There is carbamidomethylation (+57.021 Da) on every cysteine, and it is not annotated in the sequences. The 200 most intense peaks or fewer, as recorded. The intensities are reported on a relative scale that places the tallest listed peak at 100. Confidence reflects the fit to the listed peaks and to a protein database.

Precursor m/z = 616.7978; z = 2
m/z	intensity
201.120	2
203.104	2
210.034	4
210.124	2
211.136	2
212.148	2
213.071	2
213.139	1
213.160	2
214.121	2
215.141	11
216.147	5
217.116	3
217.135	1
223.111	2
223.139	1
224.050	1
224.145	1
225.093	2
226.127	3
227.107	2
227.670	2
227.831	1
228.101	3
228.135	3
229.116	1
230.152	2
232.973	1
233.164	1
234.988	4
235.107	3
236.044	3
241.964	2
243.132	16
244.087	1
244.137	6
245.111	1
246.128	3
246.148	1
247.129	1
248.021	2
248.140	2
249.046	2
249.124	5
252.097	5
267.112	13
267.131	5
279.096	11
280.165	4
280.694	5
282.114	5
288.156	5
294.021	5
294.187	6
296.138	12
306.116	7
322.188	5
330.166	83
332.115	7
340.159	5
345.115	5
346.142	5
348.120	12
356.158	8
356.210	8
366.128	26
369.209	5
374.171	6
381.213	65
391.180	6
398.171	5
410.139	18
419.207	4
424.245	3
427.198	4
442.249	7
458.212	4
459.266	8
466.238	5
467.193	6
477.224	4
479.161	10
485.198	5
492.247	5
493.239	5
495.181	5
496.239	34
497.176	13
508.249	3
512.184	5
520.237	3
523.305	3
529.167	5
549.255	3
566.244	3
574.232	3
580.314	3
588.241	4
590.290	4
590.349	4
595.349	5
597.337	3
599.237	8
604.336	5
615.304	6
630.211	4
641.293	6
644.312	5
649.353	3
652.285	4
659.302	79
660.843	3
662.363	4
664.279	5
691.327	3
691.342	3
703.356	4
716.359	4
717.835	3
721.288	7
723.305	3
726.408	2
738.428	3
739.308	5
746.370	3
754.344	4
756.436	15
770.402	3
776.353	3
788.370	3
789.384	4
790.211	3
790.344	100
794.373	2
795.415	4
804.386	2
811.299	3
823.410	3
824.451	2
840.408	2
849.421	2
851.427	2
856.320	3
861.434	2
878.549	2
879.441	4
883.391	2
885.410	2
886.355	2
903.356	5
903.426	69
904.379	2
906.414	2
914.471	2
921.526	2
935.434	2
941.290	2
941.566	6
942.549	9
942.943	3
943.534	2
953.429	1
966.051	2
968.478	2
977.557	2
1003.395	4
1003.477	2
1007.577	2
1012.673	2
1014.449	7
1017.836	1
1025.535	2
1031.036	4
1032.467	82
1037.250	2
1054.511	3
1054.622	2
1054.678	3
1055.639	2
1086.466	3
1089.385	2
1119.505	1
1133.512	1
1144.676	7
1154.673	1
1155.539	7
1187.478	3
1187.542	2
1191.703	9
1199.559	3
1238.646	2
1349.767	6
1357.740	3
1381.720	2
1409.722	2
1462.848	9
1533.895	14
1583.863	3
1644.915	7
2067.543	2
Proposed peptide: SIEIMYDSFK - 99%
Calculated monoisotopic mass: 1231.5795 Da; Precursor error: +1.3 ppm; Bonds covered: 6 of 9; Protein: Exoribonuclease II, mitochondrial (DSS1, P39112); Position in protein: 641-650; Species: Saccharomyces cerevisiae; Residues the ladder does not order: S1-I2, S8-K10
Interpreted peaks: 381.213 -> y3, 496.239 -> y4, 659.302 -> y5, 790.344 -> y6, 903.426 -> y7, 1032.467 -> y8, 201.120 -> b2, 330.166 -> b3, 641.293 -> y5-H2O, 885.410 -> y7-H2O, 235.107 -> int SF, 243.132 -> int IE, 279.096 -> int YD, 348.120 -> int YDS-H2O, 366.128 -> int YDS, 374.171 -> int EIM, 410.139 -> int MYD, 244.137 -> int IE M+1

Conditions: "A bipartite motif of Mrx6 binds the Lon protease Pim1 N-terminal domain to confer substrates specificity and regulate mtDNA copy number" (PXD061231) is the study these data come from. Material from Saccharomyces cerevisiae was analysed. Recorded for this sample: material: mitochondria. Peptides were generated by digestion with trypsin. Analysis was carried out on impact II. Fragments with a clear isotope pattern were recalculated as singly charged ions.